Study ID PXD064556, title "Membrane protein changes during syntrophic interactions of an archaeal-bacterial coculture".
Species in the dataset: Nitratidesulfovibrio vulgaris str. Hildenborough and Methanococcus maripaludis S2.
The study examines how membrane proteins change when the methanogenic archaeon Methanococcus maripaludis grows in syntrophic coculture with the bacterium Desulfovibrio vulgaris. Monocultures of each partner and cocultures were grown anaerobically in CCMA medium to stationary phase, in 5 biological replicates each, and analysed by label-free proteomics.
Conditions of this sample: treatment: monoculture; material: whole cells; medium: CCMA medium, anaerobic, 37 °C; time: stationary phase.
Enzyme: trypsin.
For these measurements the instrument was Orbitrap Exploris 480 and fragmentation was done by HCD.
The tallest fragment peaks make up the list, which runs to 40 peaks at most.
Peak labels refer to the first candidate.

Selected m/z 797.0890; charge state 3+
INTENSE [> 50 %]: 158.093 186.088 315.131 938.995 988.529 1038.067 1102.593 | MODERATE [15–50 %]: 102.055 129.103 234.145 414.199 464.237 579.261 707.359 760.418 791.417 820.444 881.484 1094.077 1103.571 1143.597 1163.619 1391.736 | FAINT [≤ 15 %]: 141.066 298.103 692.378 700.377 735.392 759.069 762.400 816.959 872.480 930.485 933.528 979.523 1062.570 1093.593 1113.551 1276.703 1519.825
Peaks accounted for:
102.055,imm(E)
129.103,y1-H2O
158.093,a2
186.088,b2
234.145,y2
298.103,b3-NH3
315.131,b3
414.199,b4
464.237,y4
579.261,y5
692.378,y18³⁺
707.359,y6
735.392,y19³⁺
759.069,y20³⁺
760.418,y13²⁺
791.417,precursor-NH3³⁺
816.959,y14²⁺
820.444,y7
872.480,y15-H2O²⁺
881.484,y15²⁺
930.485,y16-NH3²⁺
933.528,y8
938.995,y16²⁺
979.523,y17-H2O²⁺
988.529,y17²⁺
1038.067,y18²⁺
1062.570,y9
1094.077,y19-NH3²⁺
1102.593,y19²⁺
1113.551,b10
1163.619,y10
1276.703,y11
1391.736,y12
1519.825,y13
Best candidate: NAEVVDEIKDITELLKDTESK, probability 99%
Mods: none
Calculated monoisotopic mass: 2388.2272 Da
Explained intensity: 92%
Neutral mass: 2388.245 Da